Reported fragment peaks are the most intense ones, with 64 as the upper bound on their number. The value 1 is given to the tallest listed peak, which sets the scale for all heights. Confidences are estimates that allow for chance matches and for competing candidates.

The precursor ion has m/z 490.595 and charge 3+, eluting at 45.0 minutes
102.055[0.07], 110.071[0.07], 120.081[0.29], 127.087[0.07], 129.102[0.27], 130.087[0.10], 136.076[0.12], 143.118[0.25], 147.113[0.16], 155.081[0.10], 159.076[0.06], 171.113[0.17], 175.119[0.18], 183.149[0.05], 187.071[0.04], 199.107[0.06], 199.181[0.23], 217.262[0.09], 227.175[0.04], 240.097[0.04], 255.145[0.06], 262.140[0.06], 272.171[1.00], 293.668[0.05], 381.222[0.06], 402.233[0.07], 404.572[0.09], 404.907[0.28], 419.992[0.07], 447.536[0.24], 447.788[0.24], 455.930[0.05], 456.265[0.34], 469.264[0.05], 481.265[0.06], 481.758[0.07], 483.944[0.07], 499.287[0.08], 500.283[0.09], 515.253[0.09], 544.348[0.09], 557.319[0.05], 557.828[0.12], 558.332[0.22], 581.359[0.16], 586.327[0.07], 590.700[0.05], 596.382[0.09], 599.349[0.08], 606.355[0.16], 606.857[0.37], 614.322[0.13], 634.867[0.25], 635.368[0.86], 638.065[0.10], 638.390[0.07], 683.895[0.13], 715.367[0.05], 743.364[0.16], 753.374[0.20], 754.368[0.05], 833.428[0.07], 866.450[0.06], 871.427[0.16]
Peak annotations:
m/z 175.119: y1
m/z 272.171: y2
m/z 500.283: y4
m/z 599.349: y5
m/z 187.071: b2
m/z 515.253: b5
m/z 614.322: b6
m/z 743.364: b7
m/z 871.427: b8
m/z 255.145: y2-NH3
m/z 469.264: y8-H2O 2+
m/z 159.076: a2
m/z 586.327: a6
m/z 102.055: imm(E)
Call: ADRATVEQVLDPR
Reliability: 99%
Alternative assignments: -
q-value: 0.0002; Protein: Serine/threonine-protein kinase RIO1 (Riok1, Q922Q2); Residues: 152-164

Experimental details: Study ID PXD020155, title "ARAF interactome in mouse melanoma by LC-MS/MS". This one is from Mus musculus. Recorded for this sample: strain: NRAS-mutated mouse melanoma cells; material: cultured melanoma cells; medium: HAM F-12 with 10% fetal bovine serum; extract: anti-ARAF immunoprecipitation, on-bead tryptic digest. The proteins underwent trypsin digestion. Which instrument and fragmentation? Q Exactive HF-X and HCD.